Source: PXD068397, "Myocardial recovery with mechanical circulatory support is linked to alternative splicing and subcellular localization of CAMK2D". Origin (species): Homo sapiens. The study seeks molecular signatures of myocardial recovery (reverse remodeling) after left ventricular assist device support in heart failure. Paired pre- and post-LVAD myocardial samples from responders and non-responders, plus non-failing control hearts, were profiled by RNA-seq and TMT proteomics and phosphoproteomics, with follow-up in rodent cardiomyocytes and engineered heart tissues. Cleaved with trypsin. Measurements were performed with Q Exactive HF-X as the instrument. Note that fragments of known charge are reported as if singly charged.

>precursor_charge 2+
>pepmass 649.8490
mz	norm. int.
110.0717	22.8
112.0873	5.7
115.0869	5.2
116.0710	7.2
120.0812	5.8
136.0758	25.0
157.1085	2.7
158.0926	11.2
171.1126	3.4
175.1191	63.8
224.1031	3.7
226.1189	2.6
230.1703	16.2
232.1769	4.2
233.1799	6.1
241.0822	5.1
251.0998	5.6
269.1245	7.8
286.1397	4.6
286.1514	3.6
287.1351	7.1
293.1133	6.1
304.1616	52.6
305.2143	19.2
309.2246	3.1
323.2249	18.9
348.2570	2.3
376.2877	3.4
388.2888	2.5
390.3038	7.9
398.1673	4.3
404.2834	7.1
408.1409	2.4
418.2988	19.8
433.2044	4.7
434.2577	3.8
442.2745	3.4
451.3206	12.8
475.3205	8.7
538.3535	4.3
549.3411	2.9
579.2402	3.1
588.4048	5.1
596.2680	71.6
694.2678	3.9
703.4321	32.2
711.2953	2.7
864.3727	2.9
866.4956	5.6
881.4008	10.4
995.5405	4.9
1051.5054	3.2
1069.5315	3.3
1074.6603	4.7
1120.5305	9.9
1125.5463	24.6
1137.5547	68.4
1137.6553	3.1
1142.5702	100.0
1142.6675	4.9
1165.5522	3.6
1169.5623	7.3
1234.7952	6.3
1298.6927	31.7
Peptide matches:
  (tmtpro)-LGLDYEER - firm
PTMs: a TMTpro tag on the N-terminus
Chemical formula: C51[13C]7H92N12[15N]2O19
Theoretical neutral mass: 1297.6839 Da
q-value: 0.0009
Measured neutral mass: 1297.683 Da
Interpreted peaks: 175.1191 y1 +R, 304.1616 y2 +E, 433.2044 y3 +E, 596.2680 y4 +Y, 711.2953 y5 +D, 881.4008 y7 +GL, 418.2988 b1 +(tmtpro)-L, 475.3205 b2 +G, 588.4048 b3 +L, 703.4321 b4 +D, 866.4956 b5 +Y, 995.5405 b6 +E, 157.1085 y1-H2O, 158.0926 y1-NH3, 286.1514 y2-H2O, 287.1351 y2-NH3, 579.2402 y4-NH3, 694.2678 y5-NH3, 864.3727 y7-NH3, 390.3038 a1, 1298.6927 p, 171.1126 GL internal, 286.1397 GLD internal, 293.1133 YE internal, 408.1409 DYE internal, 112.0873 imm R-NH3, 136.0758 imm Y, 305.2143 tag ion